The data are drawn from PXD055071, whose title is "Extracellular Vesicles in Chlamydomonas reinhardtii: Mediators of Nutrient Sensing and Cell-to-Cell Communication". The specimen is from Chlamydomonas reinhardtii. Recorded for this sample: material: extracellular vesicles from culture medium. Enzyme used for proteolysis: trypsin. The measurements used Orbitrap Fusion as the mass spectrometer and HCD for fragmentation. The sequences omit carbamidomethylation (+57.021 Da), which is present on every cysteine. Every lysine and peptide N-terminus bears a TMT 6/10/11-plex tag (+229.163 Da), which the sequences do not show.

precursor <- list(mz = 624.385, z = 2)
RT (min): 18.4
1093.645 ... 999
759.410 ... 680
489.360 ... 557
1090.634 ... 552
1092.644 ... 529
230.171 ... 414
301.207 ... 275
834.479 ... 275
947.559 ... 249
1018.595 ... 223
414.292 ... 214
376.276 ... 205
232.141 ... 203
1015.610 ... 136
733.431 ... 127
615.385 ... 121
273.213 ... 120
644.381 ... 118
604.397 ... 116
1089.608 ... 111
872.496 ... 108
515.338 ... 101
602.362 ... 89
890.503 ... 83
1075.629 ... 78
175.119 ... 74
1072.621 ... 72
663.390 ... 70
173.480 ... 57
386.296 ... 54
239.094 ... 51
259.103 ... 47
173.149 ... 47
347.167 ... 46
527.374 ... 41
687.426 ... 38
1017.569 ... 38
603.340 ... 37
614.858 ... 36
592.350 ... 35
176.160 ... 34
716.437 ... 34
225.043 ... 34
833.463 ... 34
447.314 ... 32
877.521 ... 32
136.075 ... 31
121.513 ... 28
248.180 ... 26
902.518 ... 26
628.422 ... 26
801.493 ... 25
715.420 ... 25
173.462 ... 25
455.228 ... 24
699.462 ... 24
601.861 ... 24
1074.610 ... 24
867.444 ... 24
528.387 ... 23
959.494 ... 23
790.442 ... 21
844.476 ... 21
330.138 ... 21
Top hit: ALTEDIK, 0.99
Chemical formula: C50[13C]8H100N10[15N]2O17
Matched intensity: 45%
Bonds covered: 6 of 6
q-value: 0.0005
Protein match: FAD/NAD(P)-binding domain-containing protein (CHLRE_12g556228v5, A8JHH4)
Species: Chlamydomonas reinhardtii
Order not shown by the fragments: none
Ion assignments:
230.171  whole tag
273.213  a1
301.207  b1
376.276  y1
386.296  a2
414.292  b2
489.360  y2
515.338  b3
615.385  precursor-H2O²⁺
644.381  b4
715.420  y4-H2O
733.431  y4
759.410  b5
834.479  y5
872.496  b6
947.559  y6